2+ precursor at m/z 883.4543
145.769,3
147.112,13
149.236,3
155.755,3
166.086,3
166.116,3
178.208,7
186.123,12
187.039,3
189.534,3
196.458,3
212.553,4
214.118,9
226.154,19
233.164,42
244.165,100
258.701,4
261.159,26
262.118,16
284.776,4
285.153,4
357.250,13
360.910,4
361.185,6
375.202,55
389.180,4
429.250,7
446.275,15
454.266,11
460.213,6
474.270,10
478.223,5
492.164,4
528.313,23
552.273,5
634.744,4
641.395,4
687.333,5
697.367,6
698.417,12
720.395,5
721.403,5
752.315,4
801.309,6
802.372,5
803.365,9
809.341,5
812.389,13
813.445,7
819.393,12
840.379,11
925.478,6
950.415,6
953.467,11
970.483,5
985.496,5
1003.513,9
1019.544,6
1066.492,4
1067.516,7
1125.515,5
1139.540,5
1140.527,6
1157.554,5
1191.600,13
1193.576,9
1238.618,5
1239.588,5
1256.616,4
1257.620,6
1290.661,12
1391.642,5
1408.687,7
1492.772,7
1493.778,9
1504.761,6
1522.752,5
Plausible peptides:
1) LFNVVGDAIDGLGNLPK + an aluminium ion in place of three protons (+23.958 Da) (site open) | 90%
From protein: ATP synthase subunit beta (atpD, A5FLS1); Location: 93-109; Protein's organism: Flavobacterium johnsoniae; Observed mass: 1764.894 Da
Explained peaks: 147.112 y_1 | 244.165 y_2 | 357.250 y_3 | 528.313 y_5 | 641.395 y_6 | 698.417 y_7 | 813.445 y_8 | 1193.576 y_12 | 261.159 b_2 | 375.202 b_3 | 474.270 b_4 | 840.379 b_8 | 953.467 b_9 | 1125.515 b_11 | 1522.752 b_15 | 226.154 y_2-H2O | 454.266 y_4-NH3 | 752.315 b_7-NH3 | 1391.642 b_14-H2O | 233.164 a_2 | 446.275 a_4 | 812.389 a_8 | 186.123 int(NV-CO) | 214.118 int(NV) | 262.118 int(FN) | 285.153 int(LGN) | 361.185 int(FNV)

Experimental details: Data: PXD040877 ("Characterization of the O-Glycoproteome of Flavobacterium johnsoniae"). Sample organism: Flavobacterium johnsoniae UW101. Proteins were proteolysed with trypsin. The mass spectrometer was Orbitrap Fusion Lumos.